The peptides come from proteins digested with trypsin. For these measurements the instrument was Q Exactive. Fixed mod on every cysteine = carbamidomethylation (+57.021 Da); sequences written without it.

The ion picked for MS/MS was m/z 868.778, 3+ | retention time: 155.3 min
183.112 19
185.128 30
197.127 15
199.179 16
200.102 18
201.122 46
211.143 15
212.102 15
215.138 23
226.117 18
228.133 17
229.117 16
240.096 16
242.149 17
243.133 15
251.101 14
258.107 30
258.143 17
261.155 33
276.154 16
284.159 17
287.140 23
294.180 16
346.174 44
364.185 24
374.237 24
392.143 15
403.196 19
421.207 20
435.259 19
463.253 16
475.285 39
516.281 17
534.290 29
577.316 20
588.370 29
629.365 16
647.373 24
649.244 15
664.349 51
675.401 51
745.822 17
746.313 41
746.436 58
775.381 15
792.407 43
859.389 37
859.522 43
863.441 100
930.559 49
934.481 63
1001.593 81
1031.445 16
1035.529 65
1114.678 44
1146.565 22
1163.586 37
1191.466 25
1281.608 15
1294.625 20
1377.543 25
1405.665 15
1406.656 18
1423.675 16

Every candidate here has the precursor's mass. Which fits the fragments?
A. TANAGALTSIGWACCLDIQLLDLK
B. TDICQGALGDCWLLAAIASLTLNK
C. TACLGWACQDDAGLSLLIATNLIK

(B)
Matches among the b and y ions: 1 for A, 15 for B and 1 for C.

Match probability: 98%
Assignments:
242.149 internal GAL
261.155 y2
374.237 y3
475.285 y4
588.370 y5
675.401 y6
746.313 b7
746.436 y7
859.389 b8
859.522 y8
930.559 y9
1001.593 y10
1031.445 b10
1114.678 y11
1191.466 b11
1377.543 b12